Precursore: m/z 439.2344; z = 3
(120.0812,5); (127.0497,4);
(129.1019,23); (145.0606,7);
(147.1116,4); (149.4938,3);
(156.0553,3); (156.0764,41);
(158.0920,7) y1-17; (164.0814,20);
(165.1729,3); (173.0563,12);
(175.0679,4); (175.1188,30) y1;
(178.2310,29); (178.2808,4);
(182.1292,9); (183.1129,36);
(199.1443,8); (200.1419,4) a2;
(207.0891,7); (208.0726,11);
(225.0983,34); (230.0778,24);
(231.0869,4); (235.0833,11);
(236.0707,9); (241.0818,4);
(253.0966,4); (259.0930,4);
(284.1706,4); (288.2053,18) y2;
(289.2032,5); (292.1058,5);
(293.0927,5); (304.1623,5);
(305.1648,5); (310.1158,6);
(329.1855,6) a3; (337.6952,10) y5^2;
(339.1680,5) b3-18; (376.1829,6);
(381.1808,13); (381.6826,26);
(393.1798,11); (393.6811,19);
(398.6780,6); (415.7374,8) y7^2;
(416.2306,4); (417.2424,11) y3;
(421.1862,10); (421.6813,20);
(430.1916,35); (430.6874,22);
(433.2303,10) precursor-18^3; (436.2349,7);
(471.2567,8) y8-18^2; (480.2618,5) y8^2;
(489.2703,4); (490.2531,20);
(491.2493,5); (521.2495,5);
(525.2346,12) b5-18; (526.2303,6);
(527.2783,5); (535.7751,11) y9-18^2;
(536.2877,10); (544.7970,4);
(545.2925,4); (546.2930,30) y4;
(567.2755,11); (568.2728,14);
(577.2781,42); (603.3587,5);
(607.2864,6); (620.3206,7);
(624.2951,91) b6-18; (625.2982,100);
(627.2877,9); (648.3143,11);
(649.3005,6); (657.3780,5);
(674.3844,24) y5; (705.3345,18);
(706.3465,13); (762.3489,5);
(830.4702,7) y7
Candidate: QVEEGVKEELR - 0.99
Modifications: none
Mass error: +2.6 ppm
Matched intensity: 26%
Cleavages seen: 7 of 10
Protein match: Uncharacterized protein (I4F81_003829, A0ACC3BU13)
Protein positions: 272-282
Neutral mass: 1314.681 Da
Order not fixed by the main ion series: Q1-E3, G5-V6

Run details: The analysed material came from Pyropia haitanensis. Experimental condition: material: thalli; treatment: hydrated (control). Digested with trypsin. The instrument in this experiment was Orbitrap Fusion Lumos; ions were fragmented by HCD.